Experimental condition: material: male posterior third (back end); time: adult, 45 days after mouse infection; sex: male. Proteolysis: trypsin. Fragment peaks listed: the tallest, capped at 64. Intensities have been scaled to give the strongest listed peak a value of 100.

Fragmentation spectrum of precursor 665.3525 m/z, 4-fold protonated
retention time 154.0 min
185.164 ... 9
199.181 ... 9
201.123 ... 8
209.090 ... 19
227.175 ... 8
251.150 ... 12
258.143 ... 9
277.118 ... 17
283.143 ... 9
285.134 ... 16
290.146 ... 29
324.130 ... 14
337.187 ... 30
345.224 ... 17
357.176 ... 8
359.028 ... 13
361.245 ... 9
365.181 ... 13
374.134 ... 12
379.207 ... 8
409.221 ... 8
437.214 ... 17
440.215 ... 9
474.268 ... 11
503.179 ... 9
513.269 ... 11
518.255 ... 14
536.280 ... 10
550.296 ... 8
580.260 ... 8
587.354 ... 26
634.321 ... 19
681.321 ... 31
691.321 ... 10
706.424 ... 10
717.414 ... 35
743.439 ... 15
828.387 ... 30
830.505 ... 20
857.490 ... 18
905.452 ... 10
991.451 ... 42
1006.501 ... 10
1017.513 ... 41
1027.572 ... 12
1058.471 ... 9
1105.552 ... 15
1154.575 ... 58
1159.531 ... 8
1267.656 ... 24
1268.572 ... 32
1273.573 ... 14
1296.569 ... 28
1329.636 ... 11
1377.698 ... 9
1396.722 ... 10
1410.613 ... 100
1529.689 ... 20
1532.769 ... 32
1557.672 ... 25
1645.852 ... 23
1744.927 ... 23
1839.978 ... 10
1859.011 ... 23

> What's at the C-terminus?
Arginine [R].

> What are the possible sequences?
(-17.03)-QPGVIDAHLVLHQLHC(+57.02)NGVLEGIR
ID confidence: 99%

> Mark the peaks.
345.224 -> y3; 474.268 -> y4; 587.354 -> y5; 743.439 -> y7; 857.490 -> y8; 1017.513 -> y9; 1154.575 -> y10; 1267.656 -> y11; 1532.769 -> y13; 1645.852 -> y14; 1744.927 -> y15; 209.090 -> b2; 365.181 -> b4; 1377.698 -> y12-H2O; 1839.978 -> y16-H2O; 337.187 -> a4; 324.130 -> internal DAH; 379.207 -> internal LHQ; 437.214 -> internal IDAH
Another precursor seems to contribute: HFGSYVTHETHNFIYFYLDDR [z=4] - 285.134 -> b2; 290.146 -> y2; 518.255 -> y4; 681.321 -> y5; 691.321 -> b6; 828.387 -> y6; 991.451 -> y7; 1058.471 -> b9; 1296.569 -> b11; 1410.613 -> b12